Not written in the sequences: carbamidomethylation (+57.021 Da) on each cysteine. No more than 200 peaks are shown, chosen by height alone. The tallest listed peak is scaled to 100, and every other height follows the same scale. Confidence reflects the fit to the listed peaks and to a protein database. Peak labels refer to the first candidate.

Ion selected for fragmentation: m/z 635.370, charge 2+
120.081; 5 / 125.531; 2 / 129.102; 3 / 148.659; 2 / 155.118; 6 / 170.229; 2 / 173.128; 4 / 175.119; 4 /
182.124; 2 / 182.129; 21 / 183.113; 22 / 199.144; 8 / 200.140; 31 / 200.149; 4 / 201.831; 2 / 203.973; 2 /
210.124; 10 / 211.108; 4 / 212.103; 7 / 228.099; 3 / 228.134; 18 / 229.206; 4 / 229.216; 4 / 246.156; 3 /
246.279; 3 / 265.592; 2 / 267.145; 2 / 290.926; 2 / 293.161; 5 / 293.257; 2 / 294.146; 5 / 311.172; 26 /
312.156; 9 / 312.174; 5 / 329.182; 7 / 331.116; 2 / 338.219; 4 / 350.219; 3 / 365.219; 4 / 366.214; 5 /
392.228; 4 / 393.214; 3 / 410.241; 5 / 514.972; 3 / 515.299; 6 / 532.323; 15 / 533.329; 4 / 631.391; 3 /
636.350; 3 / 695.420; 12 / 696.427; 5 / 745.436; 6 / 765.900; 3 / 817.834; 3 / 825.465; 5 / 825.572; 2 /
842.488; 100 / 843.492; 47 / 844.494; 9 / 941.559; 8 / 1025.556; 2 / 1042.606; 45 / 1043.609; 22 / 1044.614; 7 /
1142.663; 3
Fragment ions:
  532.323 y(4)
  631.391 y(5)
  745.436 y(6)
  842.488 y(7)
  941.559 y(8)
  1042.606 y(9)
  228.134 b(2)
  329.182 b(3)
  515.299 y(4)-NH3
  825.465 y(7)-NH3
  210.124 b(2)-H2O
  211.108 b(2)-NH3
  311.172 b(3)-H2O
  312.156 b(3)-NH3
  410.241 b(4)-H2O
  200.140 a(2)
  212.103 int. PN
  120.081 Imm-F
  312.174 b(3)-H2O iso1
  533.329 y(4) iso1
  843.492 y(7) iso1
  844.494 y(7) iso2
  1043.609 y(9) iso1
  1044.614 y(9) iso2
First choice: QVTVPNVPIRF
Certainty: 0.99
Modified residues: none
Formula: C59H96N16O15
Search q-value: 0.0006
Measured neutral mass: 1268.725 Da
Cleavage: one end was not made by the enzyme
Order not fixed by the main ion series: Q1-V2, P8-F11

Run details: The digesting enzyme was trypsin. Source instrument: Q Exactive.